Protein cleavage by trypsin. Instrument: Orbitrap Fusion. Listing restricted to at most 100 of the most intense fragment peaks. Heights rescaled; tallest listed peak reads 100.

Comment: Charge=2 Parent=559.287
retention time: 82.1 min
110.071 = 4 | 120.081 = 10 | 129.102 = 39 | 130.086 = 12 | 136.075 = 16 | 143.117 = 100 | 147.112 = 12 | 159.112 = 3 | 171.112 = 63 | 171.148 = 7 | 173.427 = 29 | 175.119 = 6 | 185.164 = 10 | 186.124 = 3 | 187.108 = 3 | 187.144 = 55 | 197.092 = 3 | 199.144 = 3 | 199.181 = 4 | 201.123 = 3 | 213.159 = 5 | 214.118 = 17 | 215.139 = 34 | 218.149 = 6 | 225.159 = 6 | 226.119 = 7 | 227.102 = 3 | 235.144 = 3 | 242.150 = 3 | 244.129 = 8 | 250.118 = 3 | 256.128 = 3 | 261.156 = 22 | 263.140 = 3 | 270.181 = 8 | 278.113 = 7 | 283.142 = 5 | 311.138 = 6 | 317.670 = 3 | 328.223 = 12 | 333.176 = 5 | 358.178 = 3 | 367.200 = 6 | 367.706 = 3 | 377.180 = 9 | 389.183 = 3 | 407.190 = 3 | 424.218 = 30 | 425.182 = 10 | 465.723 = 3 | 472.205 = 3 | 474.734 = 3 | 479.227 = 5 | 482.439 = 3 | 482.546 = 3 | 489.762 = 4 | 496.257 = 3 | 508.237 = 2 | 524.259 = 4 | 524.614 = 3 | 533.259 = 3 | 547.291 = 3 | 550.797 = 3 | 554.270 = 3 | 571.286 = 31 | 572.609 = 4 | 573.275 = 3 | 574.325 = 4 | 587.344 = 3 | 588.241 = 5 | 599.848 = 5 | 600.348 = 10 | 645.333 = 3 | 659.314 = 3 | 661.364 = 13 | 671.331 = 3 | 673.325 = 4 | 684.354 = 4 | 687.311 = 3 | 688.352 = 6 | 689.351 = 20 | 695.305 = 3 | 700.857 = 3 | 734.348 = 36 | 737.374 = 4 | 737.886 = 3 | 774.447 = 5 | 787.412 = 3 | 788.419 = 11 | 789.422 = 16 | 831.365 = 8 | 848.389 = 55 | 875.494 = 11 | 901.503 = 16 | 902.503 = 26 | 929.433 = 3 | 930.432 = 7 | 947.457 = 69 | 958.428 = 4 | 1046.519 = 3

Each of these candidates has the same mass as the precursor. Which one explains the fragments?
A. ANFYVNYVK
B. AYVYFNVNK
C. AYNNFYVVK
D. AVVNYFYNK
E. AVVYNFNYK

Answer: D (AVVNYFYNK). How many b and y ions does each candidate match? 2 for A, 3 for B, 2 for C, 11 for D and 9 for E.

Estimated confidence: 0.99
What each peak is: 120.081 Imm-F, 129.102 y1-H2O, 130.086 y1-NH3, 136.075 Imm-Y, 143.117 a2, 147.112 y1, 171.112 b2, 171.148 internal-VV-CO, 186.124 internal-VN-CO, 199.144 internal-VV, 214.118 internal-VN, 244.129 y2-NH3, 250.118 internal-NY-CO, 261.156 y2, 270.181 b3, 278.113 internal-NY, 283.142 internal-YF-CO, 311.138 internal-YF, 367.200 b4-NH3, 377.180 internal-VNY, 407.190 y3-NH3, 424.218 y3, 425.182 internal-NYF, 465.723 y7-NH3^2, 547.291 b5, 571.286 y4, 588.241 internal-NYFY, 734.348 y5, 831.365 y6-NH3, 848.389 y6, 930.432 y7-NH3, 947.457 y7, 1046.519 y8